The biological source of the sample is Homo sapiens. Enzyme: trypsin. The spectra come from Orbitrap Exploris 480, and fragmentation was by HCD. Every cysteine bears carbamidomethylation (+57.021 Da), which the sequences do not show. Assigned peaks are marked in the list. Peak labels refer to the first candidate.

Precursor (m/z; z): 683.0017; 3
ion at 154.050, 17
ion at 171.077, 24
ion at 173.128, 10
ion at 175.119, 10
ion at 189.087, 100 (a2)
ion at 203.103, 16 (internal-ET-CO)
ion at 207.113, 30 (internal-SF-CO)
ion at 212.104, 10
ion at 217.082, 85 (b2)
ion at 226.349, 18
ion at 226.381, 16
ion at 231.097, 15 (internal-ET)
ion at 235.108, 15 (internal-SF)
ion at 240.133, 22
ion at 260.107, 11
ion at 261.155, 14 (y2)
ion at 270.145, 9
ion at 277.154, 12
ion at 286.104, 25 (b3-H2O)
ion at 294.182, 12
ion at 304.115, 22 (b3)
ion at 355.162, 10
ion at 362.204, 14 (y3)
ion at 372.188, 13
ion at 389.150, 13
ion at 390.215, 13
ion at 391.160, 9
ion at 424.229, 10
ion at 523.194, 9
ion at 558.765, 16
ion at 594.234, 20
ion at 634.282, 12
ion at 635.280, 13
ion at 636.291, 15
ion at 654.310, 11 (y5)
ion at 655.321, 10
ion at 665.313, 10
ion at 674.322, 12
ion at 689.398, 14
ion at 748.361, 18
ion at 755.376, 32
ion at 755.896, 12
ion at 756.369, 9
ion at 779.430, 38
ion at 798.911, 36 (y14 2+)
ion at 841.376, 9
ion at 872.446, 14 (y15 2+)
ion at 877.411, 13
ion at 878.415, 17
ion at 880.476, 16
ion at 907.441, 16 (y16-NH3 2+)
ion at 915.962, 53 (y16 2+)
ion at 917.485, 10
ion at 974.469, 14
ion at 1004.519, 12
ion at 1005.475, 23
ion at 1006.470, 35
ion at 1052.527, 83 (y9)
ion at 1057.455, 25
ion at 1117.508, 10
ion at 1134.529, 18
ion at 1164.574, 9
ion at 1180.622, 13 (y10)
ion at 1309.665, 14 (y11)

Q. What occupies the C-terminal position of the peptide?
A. Lysine (K)

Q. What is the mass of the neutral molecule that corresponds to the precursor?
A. 2045.983 Da [(m/z − 1.00728) × 3].

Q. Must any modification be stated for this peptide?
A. No.

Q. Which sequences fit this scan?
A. SESFSSIEKPSITYETNK
How sure: 0.99

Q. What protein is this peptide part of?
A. SUN domain-containing ossification factor (SUCO, Q9UBS9), residues 781 to 798.

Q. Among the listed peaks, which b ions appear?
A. b2 and b3.

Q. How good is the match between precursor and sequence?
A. From the calculated m/z, 683.0004, an error of +1.9 ppm follows.